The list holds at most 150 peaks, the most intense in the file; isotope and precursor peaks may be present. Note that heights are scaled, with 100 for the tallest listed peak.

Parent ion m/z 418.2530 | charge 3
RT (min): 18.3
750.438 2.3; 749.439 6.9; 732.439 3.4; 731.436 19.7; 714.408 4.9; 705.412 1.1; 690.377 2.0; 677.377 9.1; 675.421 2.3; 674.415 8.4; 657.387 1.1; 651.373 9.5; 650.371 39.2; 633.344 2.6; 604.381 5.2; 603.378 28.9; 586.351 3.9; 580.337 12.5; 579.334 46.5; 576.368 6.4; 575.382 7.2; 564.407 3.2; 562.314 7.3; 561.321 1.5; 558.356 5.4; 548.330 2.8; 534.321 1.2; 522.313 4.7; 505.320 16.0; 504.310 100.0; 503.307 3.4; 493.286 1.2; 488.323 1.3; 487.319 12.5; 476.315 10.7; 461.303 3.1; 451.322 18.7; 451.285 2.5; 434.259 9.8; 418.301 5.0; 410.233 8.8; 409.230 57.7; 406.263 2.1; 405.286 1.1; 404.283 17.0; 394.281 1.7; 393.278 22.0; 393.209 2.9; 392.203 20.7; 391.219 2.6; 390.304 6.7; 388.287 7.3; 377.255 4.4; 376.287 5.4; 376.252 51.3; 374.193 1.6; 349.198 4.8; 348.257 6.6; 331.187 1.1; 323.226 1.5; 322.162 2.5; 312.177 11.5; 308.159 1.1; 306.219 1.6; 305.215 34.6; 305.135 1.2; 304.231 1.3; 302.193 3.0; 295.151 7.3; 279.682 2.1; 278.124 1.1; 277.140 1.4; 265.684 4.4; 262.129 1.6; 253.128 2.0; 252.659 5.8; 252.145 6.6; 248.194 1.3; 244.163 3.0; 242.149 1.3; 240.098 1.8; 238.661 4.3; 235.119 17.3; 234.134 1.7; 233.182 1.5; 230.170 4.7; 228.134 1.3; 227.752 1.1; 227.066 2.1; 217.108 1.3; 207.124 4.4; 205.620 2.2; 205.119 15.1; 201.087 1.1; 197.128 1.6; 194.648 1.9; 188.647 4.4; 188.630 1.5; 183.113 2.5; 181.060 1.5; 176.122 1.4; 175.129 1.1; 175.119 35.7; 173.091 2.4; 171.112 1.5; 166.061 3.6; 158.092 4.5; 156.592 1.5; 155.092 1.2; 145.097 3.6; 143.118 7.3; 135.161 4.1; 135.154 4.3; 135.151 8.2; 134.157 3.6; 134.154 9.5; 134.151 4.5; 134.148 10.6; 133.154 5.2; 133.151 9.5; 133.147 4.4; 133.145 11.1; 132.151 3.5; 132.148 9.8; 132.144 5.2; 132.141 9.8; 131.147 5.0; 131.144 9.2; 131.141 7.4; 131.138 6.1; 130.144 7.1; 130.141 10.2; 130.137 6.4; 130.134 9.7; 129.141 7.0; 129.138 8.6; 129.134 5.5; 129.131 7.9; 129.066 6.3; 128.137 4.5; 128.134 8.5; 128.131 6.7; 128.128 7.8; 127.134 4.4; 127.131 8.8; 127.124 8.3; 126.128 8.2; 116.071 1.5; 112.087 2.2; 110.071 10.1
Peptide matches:
1. [TMTpro]-AQVAGLPHR - 99%
Modifications: a TMTpro tag on the N-terminus | Chemical formula: C49[13C]7H94N16[15N]2O14 | Precursor mass error: -0.1 ppm | Share of listed intensity explained: 77% | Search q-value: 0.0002 | From protein: Intron Large complex component GCFC2 (GCFC2, P16383) | Order taken from the database: none
Assigned peaks: imm H (110.071) | imm R-17 (112.087) | tag reporter (126.128) | tag reporter (127.124) | tag reporter (127.131) | tag reporter (127.134) | tag reporter (128.128) | tag reporter (128.131) | tag reporter (128.134) | tag reporter (128.137) | int AG (129.066) | tag reporter (129.131) | tag reporter (129.134) | tag reporter (129.138) | tag reporter (129.141) | tag reporter (130.134) | tag reporter (130.137) | tag reporter (130.141) | tag reporter (130.144) | tag reporter (131.138) | tag reporter (131.141) | tag reporter (131.144) | tag reporter (131.147) | tag reporter (132.141) | tag reporter (132.144) | tag reporter (132.148) | tag reporter (132.151) | tag reporter (133.145) | tag reporter (133.147) | tag reporter (133.151) | tag reporter (133.154) | tag reporter (134.148) | tag reporter (134.151) | tag reporter (134.154) | tag reporter (134.157) | tag reporter (135.151) | tag reporter (135.154) | tag reporter (135.161) | int VA-28 (143.118) | y2^2 (156.592) | y1-17 (158.092) | int VA (171.112) | y1 (175.119) | y1 13C (176.122) | y3^2 (205.119) | y3^2 13C (205.620) | int PH-28 (207.124) | int QV (228.134) | int PH (235.119) | int AGL (242.149) | y2-17 (295.151) | intact tag (305.215) | intact tag 13C (306.219) | y2 (312.177) | a1 (348.257) | b1 (376.252) | b1 13C (377.255) | y3-18 (391.219) | y3-17 (392.203) | y3-17 13C (393.209) | y3 (409.230) | y3 13C (410.233) | a2 (476.315) | b2 (504.310) | y4 (522.313) | y5-17 (562.314) | a3 (575.382) | y5 (579.334) | y5 13C (580.337) | b3-17 (586.351) | b3 (603.378) | b3 13C (604.381) | y6-17 (633.344) | y6 (650.371) | y6 13C (651.373) | b4-17 (657.387) | b4 (674.415) | b4 13C (675.421) | b5-17 (714.408) | b5 (731.436) | b5 13C (732.439) | y7 (749.439) | y7 13C (750.438)

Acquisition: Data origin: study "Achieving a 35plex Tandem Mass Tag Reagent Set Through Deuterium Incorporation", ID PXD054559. In terms of species, the sample is from Homo sapiens. The sample: material: cells. Digestion: trypsin. Peptides were fragmented with HCD.